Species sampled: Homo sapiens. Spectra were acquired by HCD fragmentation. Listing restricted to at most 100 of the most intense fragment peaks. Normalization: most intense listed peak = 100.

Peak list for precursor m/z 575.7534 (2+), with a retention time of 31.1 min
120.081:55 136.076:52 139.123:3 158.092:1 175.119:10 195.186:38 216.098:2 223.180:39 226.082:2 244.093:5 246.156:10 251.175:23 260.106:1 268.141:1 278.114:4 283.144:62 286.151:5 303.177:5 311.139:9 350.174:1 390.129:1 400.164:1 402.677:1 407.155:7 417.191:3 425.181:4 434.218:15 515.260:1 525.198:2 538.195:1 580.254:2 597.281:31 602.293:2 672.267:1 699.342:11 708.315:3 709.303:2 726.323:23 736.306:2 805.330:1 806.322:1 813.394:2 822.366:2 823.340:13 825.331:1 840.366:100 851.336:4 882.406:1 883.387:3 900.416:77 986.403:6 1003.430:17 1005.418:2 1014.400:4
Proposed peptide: FYNEYMQR
Posterior probability: 0.99
Runners-up: nothing close
Molecular formula: C52H71N13O15S
Intensity explained: 65%
Backbone bonds with an ion: 7 of 7
Protein match: Phosphoethanolamine/phosphocholine phosphatase (PHOSPHO1, Q8TCT1)
Position in protein: 67-74
Taxon: Homo sapiens
Residues the ladder does not order: none
Assigned peaks:
y1 175.119
y2 303.177
y3 434.218
y4 597.281
y5 726.323
y6 840.366
y7 1003.430
b2 311.139
b3 425.181
y1-NH3 158.092
y2-NH3 286.151
y3-NH3 417.191
y4-NH3 580.254
y5-H2O 708.315
y5-NH3 709.303
y6-NH3 823.340
y7-NH3 986.403
a2 283.144
int NE-CO 216.098
int NE-H2O 226.082
int NE 244.093
int MQ 260.106
int YN 278.114
int YNE 407.155
int NEYM 538.195
imm. F 120.081
imm. Y 136.076